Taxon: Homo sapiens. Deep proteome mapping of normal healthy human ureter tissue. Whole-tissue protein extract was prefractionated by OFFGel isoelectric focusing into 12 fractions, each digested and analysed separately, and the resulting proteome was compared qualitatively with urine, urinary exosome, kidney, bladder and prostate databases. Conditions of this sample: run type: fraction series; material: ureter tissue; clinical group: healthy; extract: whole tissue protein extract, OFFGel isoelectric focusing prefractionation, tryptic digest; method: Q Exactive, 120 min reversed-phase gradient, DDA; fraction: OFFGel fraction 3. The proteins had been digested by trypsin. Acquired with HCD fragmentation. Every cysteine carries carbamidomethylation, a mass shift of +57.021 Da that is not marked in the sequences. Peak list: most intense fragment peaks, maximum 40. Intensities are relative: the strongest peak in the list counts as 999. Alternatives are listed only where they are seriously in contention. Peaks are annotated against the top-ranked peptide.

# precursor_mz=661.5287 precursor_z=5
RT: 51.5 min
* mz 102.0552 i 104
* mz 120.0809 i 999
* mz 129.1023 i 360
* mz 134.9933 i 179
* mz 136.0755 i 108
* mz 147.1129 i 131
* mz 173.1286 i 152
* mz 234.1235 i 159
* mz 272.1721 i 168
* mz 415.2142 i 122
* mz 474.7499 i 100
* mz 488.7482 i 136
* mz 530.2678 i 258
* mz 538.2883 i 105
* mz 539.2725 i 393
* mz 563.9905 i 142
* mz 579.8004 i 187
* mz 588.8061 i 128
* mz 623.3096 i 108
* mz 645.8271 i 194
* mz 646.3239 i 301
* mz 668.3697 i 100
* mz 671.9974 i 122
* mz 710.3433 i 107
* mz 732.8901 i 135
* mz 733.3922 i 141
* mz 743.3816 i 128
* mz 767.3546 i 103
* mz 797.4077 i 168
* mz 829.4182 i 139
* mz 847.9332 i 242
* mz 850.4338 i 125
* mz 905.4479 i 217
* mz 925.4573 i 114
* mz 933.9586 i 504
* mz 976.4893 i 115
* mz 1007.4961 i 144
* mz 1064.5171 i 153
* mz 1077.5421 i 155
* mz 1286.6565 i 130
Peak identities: 147.1129 is y1; 538.2883 is y4; 767.3546 is y6; 668.3697 is y11++; 732.8901 is y12++; 797.4077 is y13++; 847.9332 is y14++; 905.4479 is y15++; 933.9586 is y16++; 1007.4961 is y17++; 671.9974 is y17+++; 1064.5171 is y18++; 829.4182 is b7; 415.2142 is b7++; 976.4893 is b8; 488.7482 is b8++; 1077.5421 is b9; 539.2725 is b9++; 588.8061 is b10++; 645.8271 is b11++; 129.1023 is y1-H2O; 530.2678 is b9-H2O++; 579.8004 is b10-H2O++; 102.0552 is Imm-E; 120.0809 is Imm-F; 136.0755 is Imm-Y; 646.3239 is b11++ isotope; 733.3922 is y12++ isotope
Proposed sequence: KLYHSEAFTVNFGDTEEAKKQINDYVEK
Probability correct: 99%
Modifications: none
Molecular formula: C148H223N37O49
Theoretical neutral mass: 3302.6095 Da
Explained intensity: 79%
Neutral mass: 3302.607 Da